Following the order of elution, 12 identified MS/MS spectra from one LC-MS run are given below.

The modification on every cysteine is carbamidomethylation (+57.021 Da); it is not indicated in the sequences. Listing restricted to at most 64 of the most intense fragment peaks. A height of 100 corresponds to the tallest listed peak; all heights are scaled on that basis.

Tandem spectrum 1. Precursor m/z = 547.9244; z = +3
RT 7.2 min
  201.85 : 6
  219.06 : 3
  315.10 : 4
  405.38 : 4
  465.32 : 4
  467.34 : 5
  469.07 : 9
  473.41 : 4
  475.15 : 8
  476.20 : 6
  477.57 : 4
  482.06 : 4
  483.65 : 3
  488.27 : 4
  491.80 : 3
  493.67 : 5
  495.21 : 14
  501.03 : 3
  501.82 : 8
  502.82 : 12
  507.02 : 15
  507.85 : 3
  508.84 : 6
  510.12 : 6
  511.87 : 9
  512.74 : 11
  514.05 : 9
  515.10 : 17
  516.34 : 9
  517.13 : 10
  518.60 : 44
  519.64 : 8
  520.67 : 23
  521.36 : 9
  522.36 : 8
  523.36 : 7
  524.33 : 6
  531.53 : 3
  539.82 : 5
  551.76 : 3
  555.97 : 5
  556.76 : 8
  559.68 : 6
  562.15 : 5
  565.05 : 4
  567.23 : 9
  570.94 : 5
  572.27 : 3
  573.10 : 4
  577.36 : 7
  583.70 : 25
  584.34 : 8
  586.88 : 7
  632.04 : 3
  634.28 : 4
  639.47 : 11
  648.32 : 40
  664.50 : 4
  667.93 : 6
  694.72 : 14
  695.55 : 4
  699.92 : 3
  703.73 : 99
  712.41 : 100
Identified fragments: 583.70: y11^2 | 648.32: y12^2 | 712.41: y13^2 | 219.06: b2 | 507.02: b9^2 | 639.47: y12-H2O^2
Peptide matches:
1. AM(ox)QESQQGHKGEAPK - highly likely
PTMs: oxidation on M2; Theoretical neutral mass: 1640.7577 Da

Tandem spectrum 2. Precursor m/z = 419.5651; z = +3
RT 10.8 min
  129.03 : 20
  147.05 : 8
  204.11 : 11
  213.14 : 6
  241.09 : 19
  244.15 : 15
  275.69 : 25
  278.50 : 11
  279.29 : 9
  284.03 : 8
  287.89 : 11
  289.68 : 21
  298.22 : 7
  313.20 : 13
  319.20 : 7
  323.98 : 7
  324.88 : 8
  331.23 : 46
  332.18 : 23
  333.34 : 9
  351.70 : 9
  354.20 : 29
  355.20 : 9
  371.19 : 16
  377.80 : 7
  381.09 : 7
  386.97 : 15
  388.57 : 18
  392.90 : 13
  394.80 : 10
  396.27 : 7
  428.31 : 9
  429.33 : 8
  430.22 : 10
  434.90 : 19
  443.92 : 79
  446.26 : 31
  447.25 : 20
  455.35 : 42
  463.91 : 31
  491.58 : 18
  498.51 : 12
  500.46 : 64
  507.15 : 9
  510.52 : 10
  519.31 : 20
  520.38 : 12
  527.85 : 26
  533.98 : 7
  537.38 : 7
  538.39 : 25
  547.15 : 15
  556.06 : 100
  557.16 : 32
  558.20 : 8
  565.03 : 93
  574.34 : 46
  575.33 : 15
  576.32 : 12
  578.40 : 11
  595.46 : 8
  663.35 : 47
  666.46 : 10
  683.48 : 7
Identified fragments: 147.05: y1 | 244.15: y2 | 331.23: y3 | 446.26: y4 | 574.34: y5 | 287.89: y5^2 | 351.70: y6^2 | 443.92: y8^2 | 500.46: y9^2 | 565.03: y10^2 | 683.48: b6 | 463.91: b8^2 | 556.06: b10^2 | 313.20: y3-H2O | 354.20: b3-NH3 | 537.38: b5-H2O | 355.20: b3-NH3 isotope | 575.33: y5 isotope
Peptide matches:
1. KELPSKQDSPK - almost certain
PTMs: none; Theoretical neutral mass: 1255.6772 Da; Source protein: Protein piccolo (Pclo, Q9QYX7)

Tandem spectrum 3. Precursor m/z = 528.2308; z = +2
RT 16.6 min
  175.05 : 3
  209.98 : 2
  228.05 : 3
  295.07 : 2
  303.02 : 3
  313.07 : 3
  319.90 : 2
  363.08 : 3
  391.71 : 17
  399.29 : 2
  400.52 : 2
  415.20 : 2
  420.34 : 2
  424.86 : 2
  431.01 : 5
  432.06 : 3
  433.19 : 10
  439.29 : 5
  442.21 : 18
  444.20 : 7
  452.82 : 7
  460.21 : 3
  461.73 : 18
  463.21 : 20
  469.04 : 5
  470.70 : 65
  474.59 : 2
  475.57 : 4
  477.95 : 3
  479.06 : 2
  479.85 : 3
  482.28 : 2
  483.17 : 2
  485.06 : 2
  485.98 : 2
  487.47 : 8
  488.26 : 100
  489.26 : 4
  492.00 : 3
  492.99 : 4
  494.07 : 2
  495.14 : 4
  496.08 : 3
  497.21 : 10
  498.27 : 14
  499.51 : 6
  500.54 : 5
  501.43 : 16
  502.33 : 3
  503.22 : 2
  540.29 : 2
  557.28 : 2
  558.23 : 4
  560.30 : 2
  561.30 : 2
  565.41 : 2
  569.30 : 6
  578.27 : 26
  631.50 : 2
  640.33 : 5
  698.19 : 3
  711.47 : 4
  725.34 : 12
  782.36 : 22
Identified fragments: 175.05: y1 | 463.21: y3 | 578.27: y4 | 725.34: y5 | 782.36: y6 | 391.71: y6^2 | 442.21: y7^2 | 470.70: y8^2 | 560.30: y4-H2O | 461.73: y8-H2O^2 | 313.07: b4-H2O | 460.21: b5-H2O
Peptide matches:
1. DGTGFDCKR - almost certain
PTMs: only the fixed ones; Theoretical neutral mass: 1054.4502 Da; Source protein: DmX-like protein 2 (Dmxl2, Q8BPN8)

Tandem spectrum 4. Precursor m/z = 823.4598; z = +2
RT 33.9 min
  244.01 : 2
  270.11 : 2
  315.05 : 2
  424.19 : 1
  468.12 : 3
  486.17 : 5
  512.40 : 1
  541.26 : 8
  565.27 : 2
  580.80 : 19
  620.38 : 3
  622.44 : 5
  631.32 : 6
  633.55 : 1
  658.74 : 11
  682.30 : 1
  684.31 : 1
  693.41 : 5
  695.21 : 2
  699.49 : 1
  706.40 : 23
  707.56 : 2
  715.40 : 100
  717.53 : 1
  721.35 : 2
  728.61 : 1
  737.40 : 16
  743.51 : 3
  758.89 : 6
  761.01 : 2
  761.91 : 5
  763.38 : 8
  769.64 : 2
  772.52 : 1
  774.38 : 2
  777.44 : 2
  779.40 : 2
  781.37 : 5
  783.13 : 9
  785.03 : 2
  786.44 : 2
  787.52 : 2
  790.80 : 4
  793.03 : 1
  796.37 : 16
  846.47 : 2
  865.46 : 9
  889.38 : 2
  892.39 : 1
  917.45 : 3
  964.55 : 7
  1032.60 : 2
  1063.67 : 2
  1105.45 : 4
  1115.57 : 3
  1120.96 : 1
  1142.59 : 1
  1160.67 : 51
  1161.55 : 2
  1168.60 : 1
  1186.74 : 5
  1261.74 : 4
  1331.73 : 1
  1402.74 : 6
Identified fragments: 315.05: y3 | 541.26: y5 | 737.40: y7 | 865.46: y8 | 964.55: y9 | 1063.67: y10 | 1160.67: y11 | 580.80: y11^2 | 1261.74: y12 | 631.32: y12^2 | 715.40: y14^2 | 486.17: b5 | 781.37: b8 | 1105.45: b11 | 1331.73: b13 | 1402.74: b14 | 706.40: y14-H2O^2 | 468.12: b5-H2O | 565.27: b6-H2O | 763.38: b8-H2O | 1161.55: y11 isotope
Peptide matches:
1. TDPATPVVKPVPEAPK - almost certain
PTMs: none; Theoretical neutral mass: 1644.9087 Da

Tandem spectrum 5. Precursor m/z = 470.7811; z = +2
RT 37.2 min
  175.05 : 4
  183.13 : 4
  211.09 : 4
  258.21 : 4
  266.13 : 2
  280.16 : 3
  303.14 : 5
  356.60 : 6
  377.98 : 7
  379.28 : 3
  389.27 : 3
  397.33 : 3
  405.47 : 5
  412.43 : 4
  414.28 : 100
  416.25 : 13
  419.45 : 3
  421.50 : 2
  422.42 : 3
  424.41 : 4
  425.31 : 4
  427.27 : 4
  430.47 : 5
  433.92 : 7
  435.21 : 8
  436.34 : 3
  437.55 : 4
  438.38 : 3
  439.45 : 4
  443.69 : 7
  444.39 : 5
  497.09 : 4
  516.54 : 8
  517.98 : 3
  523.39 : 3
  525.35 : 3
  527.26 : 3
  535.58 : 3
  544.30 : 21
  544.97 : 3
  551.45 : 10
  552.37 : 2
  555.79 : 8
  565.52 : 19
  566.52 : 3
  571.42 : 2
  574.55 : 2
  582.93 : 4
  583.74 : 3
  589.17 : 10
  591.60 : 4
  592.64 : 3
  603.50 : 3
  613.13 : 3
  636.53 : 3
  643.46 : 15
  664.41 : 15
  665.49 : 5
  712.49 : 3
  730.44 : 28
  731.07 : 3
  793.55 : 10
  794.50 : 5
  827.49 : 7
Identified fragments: 175.05: y1 | 303.14: y2 | 416.25: y3 | 544.30: y4 | 643.46: y5 | 730.44: y6 | 827.49: y7 | 414.28: y7^2 | 211.09: b2 | 397.33: b4 | 525.35: b5 | 527.26: y4-NH3 | 712.49: y6-H2O | 280.16: b3-H2O | 379.28: b4-H2O | 183.13: a2
Peptide matches:
1. LPSVQLQR - almost certain
PTMs: none; Theoretical neutral mass: 939.5502 Da

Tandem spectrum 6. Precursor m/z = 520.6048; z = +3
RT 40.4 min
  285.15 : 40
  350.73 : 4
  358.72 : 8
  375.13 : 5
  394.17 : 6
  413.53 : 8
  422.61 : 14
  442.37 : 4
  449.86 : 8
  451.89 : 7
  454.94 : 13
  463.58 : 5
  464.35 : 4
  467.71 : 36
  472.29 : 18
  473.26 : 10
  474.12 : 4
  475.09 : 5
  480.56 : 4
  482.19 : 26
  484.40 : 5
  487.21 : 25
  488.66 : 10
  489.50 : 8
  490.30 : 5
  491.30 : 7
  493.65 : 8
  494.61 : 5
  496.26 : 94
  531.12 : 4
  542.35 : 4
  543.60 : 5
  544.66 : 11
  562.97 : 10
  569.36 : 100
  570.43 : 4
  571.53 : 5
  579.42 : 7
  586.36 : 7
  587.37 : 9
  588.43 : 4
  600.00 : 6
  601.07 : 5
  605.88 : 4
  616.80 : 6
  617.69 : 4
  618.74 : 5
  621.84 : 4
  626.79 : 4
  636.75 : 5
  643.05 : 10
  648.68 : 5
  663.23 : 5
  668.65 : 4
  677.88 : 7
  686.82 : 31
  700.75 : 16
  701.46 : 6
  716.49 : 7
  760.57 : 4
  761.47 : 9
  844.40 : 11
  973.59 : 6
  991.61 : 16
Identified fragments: 569.36: y5 | 285.15: y5^2 | 716.49: y6 | 844.40: b8 | 422.61: b8^2 | 991.61: b9 | 496.26: b9^2 | 643.05: b12^2 | 472.29: y4 or b4 | 544.66: b10^2 or y10^2 | 570.43: y5 isotope
Peptide matches:
1. MRPSVESGFPPVTR - almost certain
PTMs: none; Theoretical neutral mass: 1558.7926 Da

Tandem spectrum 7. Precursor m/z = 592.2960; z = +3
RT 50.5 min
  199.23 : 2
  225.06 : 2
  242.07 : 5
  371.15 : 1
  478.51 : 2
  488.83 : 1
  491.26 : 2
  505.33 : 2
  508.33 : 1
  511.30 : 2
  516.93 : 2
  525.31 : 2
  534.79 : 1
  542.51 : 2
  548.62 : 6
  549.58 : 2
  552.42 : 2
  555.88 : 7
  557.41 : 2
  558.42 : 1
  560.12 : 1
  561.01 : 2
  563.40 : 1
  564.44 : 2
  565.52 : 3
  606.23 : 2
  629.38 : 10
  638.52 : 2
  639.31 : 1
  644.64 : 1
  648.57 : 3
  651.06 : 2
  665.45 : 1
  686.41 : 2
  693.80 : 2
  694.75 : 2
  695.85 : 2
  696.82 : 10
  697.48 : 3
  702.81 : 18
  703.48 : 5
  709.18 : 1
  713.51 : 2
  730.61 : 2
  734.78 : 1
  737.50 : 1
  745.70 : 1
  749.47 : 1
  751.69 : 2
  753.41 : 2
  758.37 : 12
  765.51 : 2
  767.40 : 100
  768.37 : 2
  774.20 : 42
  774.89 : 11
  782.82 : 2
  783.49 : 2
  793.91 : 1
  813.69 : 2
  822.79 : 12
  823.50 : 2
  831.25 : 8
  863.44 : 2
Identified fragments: 491.26: y4 | 753.41: y6 | 555.88: y9^2 | 629.38: y10^2 | 702.81: y11^2 | 767.40: y12^2 | 831.25: y13^2 | 242.07: b2 | 758.37: y12-H2O^2 | 225.06: b2-NH3 | 822.79: y13-H2O^2 or y13-NH3^2
Peptide matches:
1. LQEFFTQQFDTSKR - almost certain
PTMs: none; Theoretical neutral mass: 1773.8686 Da

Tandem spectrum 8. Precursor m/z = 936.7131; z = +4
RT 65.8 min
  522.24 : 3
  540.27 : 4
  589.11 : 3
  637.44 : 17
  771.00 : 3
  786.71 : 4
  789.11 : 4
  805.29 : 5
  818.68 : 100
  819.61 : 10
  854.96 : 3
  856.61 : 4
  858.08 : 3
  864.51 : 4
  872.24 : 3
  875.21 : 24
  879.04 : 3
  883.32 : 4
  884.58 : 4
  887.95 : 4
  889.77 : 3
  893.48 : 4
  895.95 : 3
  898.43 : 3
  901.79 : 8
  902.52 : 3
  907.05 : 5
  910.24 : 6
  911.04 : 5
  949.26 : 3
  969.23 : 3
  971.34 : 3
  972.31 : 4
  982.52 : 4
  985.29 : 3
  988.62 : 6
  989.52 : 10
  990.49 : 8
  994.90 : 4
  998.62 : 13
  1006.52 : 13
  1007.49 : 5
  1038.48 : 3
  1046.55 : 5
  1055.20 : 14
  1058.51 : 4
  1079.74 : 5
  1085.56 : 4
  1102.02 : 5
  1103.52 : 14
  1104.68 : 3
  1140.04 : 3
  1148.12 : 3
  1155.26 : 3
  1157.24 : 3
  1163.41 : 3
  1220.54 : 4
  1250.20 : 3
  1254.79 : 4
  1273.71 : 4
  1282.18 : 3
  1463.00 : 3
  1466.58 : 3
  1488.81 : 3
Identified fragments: 982.52: y11 | 1079.74: y12 | 1273.71: y14 | 637.44: y14^2 | 818.68: y18^2 | 875.21: y19^2 | 893.48: b8 | 1006.52: b9 | 1055.20: b19^2 | 1085.56: b10-H2O | 1103.52: b10 or b20^2 | 1007.49: b9 isotope
Peptide matches:
1. SNALYQDTLPEEDTDGFVIPPPAPPPPPGSAQAGVAK - highly likely
PTMs: none; Theoretical neutral mass: 3742.8366 Da

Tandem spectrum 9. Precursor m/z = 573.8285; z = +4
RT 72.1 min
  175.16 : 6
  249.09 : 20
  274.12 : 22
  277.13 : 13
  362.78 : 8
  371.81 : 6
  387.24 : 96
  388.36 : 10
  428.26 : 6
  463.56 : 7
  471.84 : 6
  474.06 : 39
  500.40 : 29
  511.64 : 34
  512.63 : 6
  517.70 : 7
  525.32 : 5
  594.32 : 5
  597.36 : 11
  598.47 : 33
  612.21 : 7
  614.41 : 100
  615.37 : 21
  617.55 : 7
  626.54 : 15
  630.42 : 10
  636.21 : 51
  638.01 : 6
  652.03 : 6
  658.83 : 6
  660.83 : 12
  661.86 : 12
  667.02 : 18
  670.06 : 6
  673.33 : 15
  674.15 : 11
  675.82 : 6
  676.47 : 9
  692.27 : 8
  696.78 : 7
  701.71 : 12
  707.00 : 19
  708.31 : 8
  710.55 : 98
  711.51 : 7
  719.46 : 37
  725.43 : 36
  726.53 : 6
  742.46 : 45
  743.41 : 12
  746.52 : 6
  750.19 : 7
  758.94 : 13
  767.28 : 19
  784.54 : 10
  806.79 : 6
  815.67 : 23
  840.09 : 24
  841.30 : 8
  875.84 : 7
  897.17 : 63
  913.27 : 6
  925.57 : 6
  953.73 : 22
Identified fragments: 175.16: y1 | 274.12: y2 | 387.24: y3 | 500.40: y4 | 614.41: y5 | 742.46: y6 | 371.81: y6^2 | 428.26: y7^2 | 471.84: y8^2 | 784.54: y14^2 | 277.13: b2 | 525.32: b4 | 612.21: b5 | 725.43: b6 | 626.54: b11^2 | 675.82: b12^2 | 719.46: b13^2 | 840.09: b15^2 | 897.17: b16^2 | 953.73: b17^2 | 597.36: y5-NH3 | 925.57: y8-NH3 | 594.32: b5-H2O | 249.09: a2 | 667.02: b12-H2O^2 or y18-H2O^3 | 710.55: y19^3 or b13-H2O^2 | 388.36: y3 isotope | 615.37: y5 isotope | 726.53: b6 isotope | 743.41: y6 isotope
Peptide matches:
1. YIFTSLDKPSVVSLQNLIVR - almost certain
PTMs: none; Theoretical neutral mass: 2291.2889 Da

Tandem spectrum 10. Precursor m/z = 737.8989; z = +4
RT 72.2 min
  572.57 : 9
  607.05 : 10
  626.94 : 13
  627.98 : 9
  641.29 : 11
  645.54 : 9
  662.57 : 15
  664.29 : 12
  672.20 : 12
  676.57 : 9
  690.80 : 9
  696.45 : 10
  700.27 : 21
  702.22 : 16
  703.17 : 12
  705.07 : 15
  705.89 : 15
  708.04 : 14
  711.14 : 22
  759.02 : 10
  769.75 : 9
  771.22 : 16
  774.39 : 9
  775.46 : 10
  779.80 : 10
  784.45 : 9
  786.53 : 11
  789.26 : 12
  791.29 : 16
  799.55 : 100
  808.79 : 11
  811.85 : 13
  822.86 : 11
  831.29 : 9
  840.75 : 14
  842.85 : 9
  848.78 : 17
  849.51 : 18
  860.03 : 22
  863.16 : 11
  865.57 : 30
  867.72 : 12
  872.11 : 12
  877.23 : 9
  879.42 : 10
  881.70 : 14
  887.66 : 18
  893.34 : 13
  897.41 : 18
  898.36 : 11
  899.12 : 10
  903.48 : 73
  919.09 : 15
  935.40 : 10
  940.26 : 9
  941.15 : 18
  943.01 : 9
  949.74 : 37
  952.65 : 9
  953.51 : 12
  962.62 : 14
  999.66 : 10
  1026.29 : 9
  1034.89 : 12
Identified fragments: 953.51: y9 | 799.55: y15^2 | 949.74: y18^2 | 865.57: y25^3 | 903.48: y26^3 | 952.65: b9 | 705.07: b14^2
Peptide matches:
1. LQIGDKILAVNSVGLEDVMHEDAVAALK - highly likely
PTMs: none; Theoretical neutral mass: 2947.5689 Da

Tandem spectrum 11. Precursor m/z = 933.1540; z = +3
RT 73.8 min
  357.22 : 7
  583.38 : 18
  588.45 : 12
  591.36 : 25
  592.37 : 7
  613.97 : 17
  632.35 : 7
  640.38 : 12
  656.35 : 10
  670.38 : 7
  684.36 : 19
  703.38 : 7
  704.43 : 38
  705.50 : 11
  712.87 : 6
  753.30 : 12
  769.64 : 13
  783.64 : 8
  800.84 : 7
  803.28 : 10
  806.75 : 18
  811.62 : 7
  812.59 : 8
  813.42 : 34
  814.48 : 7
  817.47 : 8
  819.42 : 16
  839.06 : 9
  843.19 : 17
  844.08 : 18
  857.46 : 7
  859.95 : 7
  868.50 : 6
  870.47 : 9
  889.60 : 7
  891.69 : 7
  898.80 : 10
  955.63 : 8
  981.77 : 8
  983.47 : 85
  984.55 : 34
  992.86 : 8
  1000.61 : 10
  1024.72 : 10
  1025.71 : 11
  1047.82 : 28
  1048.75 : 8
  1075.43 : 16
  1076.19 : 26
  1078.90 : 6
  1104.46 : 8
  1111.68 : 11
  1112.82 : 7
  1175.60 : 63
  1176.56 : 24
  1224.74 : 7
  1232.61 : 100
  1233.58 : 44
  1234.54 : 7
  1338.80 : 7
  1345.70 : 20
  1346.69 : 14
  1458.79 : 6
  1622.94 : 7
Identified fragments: 591.36: y5 | 704.43: y6 | 819.42: y7 | 1175.60: y10 | 588.45: y10^2 | 1232.61: y11 | 1345.70: y12 | 1458.79: y13 | 844.08: y15^2 | 992.86: y18^2 | 684.36: b6 | 813.42: b7 | 870.47: b8 | 983.47: b9 | 1111.68: b10 | 613.97: b11^2 | 670.38: b12^2 | 783.64: b14^2 | 1622.94: b15 | 1047.82: b19^2 | 1104.46: b20^2 | 592.37: y5 isotope | 705.50: y6 isotope | 814.48: b7 isotope | 984.55: b9 isotope | 1112.82: b10 isotope | 1176.56: y10 isotope | 1233.58: y11 isotope | 1346.69: y12 isotope
Peptide matches:
1. DALREVEGLKDLLLGPCVDLPMTSR - almost certain
PTMs: only the fixed ones; Theoretical neutral mass: 2796.4514 Da; Source protein: Rho guanine nucleotide exchange factor 2 (Arhgef2, Q60875)

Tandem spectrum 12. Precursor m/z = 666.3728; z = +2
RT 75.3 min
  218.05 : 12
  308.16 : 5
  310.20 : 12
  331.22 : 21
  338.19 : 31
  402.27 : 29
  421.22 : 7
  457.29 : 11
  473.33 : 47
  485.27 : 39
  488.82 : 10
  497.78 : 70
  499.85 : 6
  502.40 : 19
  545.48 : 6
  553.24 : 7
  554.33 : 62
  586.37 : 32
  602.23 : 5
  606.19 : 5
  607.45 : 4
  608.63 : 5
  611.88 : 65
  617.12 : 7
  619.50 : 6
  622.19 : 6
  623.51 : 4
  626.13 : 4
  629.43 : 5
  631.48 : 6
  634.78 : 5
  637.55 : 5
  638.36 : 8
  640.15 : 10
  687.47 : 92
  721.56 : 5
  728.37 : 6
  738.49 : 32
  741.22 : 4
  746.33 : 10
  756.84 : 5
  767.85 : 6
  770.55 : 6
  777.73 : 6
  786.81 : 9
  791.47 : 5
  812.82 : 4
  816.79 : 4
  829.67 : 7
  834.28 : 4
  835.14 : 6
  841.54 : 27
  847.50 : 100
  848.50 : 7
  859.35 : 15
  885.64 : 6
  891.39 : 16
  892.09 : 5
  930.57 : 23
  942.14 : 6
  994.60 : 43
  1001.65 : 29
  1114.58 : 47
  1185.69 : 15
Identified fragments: 218.05: y2 | 331.22: y3 | 402.27: y4 | 473.33: y5 | 586.37: y6 | 687.47: y7 | 847.50: y8 | 994.60: y9 | 497.78: y9^2 | 554.33: y10^2 | 338.19: b3 | 485.27: b4 | 746.33: b6 | 859.35: b7 | 930.57: b8 | 1001.65: b9 | 1114.58: b10 | 1185.69: b11 | 488.82: y9-H2O^2 | 728.37: b6-H2O | 841.54: b7-H2O | 310.20: a3 | 457.29: a4 | 848.50: y8 isotope
Peptide matches:
1. (pyro)-QIIFCTLAALAK - almost certain
PTMs: cyclisation to pyroglutamate on the N-terminus; Theoretical neutral mass: 1330.7319 Da; Source protein: tRNA (guanine(27)-N(2))-dimethyltransferase (Trmt1l, A2RSY6)

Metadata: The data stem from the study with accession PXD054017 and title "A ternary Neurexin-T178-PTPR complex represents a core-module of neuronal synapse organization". Species listed for the study: Mus musculus and Rattus norvegicus. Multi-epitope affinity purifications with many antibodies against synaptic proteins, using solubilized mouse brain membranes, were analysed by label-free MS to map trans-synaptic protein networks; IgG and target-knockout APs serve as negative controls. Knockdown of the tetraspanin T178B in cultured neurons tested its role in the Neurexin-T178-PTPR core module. For digestion, trypsin was used. Note that fragmentation was by CID. MS2 resolution: low (0.5 m/z tolerance).